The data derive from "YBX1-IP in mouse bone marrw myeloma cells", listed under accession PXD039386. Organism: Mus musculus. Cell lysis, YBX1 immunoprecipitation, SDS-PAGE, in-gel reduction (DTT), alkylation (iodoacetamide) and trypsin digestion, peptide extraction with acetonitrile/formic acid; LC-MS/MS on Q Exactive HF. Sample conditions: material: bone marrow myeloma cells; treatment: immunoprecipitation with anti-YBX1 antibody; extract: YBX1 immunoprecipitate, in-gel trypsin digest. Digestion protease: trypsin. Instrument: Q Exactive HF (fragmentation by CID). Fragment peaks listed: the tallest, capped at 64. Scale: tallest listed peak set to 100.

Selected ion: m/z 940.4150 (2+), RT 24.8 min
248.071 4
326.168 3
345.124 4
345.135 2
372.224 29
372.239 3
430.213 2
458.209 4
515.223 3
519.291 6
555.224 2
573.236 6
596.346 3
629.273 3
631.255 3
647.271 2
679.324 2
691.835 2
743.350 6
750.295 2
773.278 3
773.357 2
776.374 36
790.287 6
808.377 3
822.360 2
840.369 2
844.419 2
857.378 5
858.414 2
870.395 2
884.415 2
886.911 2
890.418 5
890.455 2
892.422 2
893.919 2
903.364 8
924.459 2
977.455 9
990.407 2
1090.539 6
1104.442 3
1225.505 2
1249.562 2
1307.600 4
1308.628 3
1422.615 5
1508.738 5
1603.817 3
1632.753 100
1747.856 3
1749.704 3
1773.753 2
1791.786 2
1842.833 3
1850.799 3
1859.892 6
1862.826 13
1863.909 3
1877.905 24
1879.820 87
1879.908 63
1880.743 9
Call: SC[Carbamidomethyl]PIDGC[Carbamidomethyl]LSNPC[Carbamidomethyl]FPGAK (0.99)
PTMs: carbamidomethylation on C2, carbamidomethylation on C7 and carbamidomethylation on C12; Explained intensity: 61%; Bonds covered: 11 of 16; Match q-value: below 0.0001; Species: Mus musculus; Residues whose order the peaks leave open: S1-C2, G6-C7, P14-K17
Peak labels: b2 (248.071); b3 (345.124); y4 (372.224); a4 (430.213); b4 (458.209); y5 (519.291); b5-H2O (555.224); b5 (573.236); y6 (679.324); y7 (776.374); b7 (790.287); y15-NH3^2 (808.377); y8 (890.418); b8 (903.364); y9 (977.455); b9 (990.407); y10 (1090.539); b10 (1104.442); y12 (1307.600); y13 (1422.615); y15 (1632.753); parent (1879.820)